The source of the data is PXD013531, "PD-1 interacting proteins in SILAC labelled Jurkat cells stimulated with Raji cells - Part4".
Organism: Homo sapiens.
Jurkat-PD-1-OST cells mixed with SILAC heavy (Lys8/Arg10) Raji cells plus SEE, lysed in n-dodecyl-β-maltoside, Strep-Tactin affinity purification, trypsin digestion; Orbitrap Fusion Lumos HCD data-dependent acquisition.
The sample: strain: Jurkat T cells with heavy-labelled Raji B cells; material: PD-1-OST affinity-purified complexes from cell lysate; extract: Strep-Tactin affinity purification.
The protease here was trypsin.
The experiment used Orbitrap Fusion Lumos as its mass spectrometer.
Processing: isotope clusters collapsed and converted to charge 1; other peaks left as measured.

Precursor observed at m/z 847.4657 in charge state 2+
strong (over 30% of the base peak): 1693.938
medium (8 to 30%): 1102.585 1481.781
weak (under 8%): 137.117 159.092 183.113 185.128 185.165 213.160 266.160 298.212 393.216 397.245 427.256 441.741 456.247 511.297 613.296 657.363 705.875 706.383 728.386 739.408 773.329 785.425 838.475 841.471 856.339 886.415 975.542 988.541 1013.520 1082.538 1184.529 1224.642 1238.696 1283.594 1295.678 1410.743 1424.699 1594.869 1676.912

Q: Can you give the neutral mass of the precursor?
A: 1692.917 Da; that is (m/z − 1.00728) times 2.

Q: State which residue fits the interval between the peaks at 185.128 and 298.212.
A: Difference 113.084, in line with leucine or isoleucine (L/I) (residue mass 113.084).

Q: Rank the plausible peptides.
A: VLAGDK[Label:13C(6)15N(2)]NFITAEELR[Label:13C(6)15N(4)]
Est. probability: 0.99

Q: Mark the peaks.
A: 185.13 = y1 +R[Label:13C(6)15N(4)] | 298.21 = y2 +L | 427.26 = y3 +E | 728.39 = y6 +TAE | 841.47 = y7 +I | 988.54 = y8 +F | 1102.59 = y9 +N | 1238.70 = y10 +K[Label:13C(6)15N(2)] | 1410.74 = y12 +GD | 705.88 = y12 2+ | 1481.78 = y13 +A | 1594.87 = y14 +L | 213.16 = b2 +VL | 456.25 = b5 +AGD | 185.17 = a2 | 838.48 = p-H2O 2+ | 1693.94 = p | 706.38 = y12 2+ M+1

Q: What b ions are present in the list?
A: b2 and b5.

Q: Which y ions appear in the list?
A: y1, y2, y3, y6, y7, y8, y9, y10, y12, y13 and y14.

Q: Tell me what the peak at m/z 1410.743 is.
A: Identity of m/z 1410.743: y12 - the last 12 residues (GDKNFITAEELR), charge 1+.

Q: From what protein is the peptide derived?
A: Alpha-actinin-4 (ACTN4, O43707), residues 854 to 868.